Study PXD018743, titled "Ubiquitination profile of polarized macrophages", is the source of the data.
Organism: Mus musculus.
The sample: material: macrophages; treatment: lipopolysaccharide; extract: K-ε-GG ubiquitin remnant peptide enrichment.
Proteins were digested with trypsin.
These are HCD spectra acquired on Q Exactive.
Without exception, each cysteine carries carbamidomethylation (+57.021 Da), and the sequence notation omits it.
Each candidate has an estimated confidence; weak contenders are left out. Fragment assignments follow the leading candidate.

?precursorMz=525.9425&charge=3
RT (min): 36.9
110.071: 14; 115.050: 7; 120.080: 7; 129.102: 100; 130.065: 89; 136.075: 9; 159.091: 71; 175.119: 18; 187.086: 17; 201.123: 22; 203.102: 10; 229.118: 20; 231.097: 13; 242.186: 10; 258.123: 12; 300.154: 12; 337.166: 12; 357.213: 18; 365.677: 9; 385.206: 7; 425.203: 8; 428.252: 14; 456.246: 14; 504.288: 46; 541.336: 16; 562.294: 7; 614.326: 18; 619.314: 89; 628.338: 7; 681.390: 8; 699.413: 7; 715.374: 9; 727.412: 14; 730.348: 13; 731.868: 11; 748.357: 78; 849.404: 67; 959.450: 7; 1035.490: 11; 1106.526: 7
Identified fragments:
y1+ +R 175.119
y3+ +SK(gg) 504.288
y4+ +D 619.314
y5+ +E 748.357
y6+ +T 849.404
y6++ 425.203
y7+ +W 1035.490
y8+ +A 1106.526
y11++ +KDI 731.868
b2+ +IK 242.186
b3+ +D 357.213
b5+ +IA 541.336
b6+ +W 727.412
y5-H2O+ 730.348
y5-H2O++ 365.677
a6+ 699.413
internal DI-CO 201.123
internal TE-CO 203.102
internal DI 229.118
internal TE 231.097
internal AW 258.123
internal DIA 300.154
internal KDIA 428.252
immonium W 159.091
Putative peptide: IKDIAWTEDSK(gg)R
How sure: 99%
Modified residues: a diglycine remnant of ubiquitin on K11
Share of listed intensity explained: 64%
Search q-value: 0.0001
Taxon: Mus musculus